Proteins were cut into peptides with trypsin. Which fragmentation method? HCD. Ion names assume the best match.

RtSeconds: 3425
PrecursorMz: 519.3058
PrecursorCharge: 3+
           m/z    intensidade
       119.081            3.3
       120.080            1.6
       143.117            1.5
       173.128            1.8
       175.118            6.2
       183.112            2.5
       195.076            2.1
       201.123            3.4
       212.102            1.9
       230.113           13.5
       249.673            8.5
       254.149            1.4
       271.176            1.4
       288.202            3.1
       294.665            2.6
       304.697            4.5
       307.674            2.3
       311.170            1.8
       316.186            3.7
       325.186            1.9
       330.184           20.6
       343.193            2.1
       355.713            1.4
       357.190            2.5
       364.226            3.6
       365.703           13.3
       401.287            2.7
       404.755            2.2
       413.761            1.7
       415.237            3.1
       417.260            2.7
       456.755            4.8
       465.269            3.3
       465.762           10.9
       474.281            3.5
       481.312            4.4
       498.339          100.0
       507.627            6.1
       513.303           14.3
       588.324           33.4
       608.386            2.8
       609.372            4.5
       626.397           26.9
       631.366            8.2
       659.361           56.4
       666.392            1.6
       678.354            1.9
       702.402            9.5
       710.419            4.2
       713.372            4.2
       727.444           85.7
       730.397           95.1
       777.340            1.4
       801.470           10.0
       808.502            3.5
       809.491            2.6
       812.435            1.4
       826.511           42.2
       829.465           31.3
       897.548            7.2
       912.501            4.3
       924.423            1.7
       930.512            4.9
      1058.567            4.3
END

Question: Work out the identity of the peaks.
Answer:
* 120.080 = imm(F)
* 173.128 = int VT-CO
* 175.118 = y1
* 183.112 = int VT-H2O
* 201.123 = int VT
* 212.102 = int TQ-H2O
* 230.113 = int TQ
* 249.673 = y4(2+)
* 271.176 = y2-NH3
* 288.202 = y2
* 294.665 = b5(2+)
* 330.184 = b6(2+)
* 355.713 = y6-NH3(2+)
* 357.190 = b7-NH3(2+)
* 364.226 = y6(2+)
* 365.703 = b7(2+)
* 401.287 = y3
* 404.755 = y7-H2O(2+)
* 413.761 = y7(2+)
* 415.237 = b8(2+)
* 417.260 = b3
* 456.755 = b9-H2O(2+)
* 465.762 = b9(2+)
* 474.281 = b4
* 481.312 = y4-NH3
* 498.339 = y4
* 513.303 = precursor-H2O(3+)
* 588.324 = b5
* 609.372 = y5-NH3
* 626.397 = y5
* 631.366 = a6
* 659.361 = b6
* 702.402 = a7
* 710.419 = y6-NH3
* 713.372 = b7-NH3
* 727.444 = y6
* 730.397 = b7
* 801.470 = a8
* 808.502 = y7-H2O
* 809.491 = y7-NH3
* 812.435 = b8-NH3
* 826.511 = y7
* 829.465 = b8
* 897.548 = y8
* 912.501 = b9-H2O
* 930.512 = b9
* 1058.567 = b10

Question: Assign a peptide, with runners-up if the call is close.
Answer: RFLGNAAVTQPLLR 0.99